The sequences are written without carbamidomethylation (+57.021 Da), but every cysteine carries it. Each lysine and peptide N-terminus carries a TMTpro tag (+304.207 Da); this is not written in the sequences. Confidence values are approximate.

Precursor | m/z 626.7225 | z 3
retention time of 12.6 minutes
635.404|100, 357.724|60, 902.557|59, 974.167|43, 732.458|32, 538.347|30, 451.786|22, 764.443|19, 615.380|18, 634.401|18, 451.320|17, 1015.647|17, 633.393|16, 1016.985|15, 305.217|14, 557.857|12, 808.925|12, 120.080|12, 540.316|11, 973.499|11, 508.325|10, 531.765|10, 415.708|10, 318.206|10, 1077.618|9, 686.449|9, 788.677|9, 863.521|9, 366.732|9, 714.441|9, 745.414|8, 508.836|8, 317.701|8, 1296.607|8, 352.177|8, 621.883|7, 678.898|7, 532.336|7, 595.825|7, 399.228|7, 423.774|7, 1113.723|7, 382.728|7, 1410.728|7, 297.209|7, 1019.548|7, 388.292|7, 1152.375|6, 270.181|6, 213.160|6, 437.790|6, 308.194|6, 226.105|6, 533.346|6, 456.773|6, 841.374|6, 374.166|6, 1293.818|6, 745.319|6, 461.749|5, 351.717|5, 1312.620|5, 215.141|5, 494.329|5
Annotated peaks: 451.320 = y1; 538.347 = y2; 635.404 = y3; 318.206 = y3++; 764.443 = y4; 382.728 = y4++; 863.521 = y5; 532.336 = b2; 633.393 = b3; 732.458 = b4; 902.557 = b6; 1015.647 = b7; 615.380 = b3-H2O; 714.441 = b4-H2O; 213.160 = int VL; 270.181 = int VLG; 305.217 = cleaved tag
Top hit: VQTVLGLVEPSK
Conf.: very high, 99%
Alternatives: none
PTMs: only the fixed ones
Chemical formula: C73[13C]14H150N16[15N]4O24
Monoisotopic mass: 1877.1483 Da
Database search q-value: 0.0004
Organism: Homo sapiens
Stretches of unproven order: V1-Q2, L5-G6

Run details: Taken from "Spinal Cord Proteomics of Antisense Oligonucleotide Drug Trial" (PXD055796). In terms of species, the sample is from Homo sapiens. Recorded for this sample: run type: fraction series; material: spinal cord tissue; extract: high-pH reversed-phase peptide fraction; fraction: 23. Proteolytic enzyme: trypsin. MS instrument: Orbitrap Astral | fragmentation: HCD.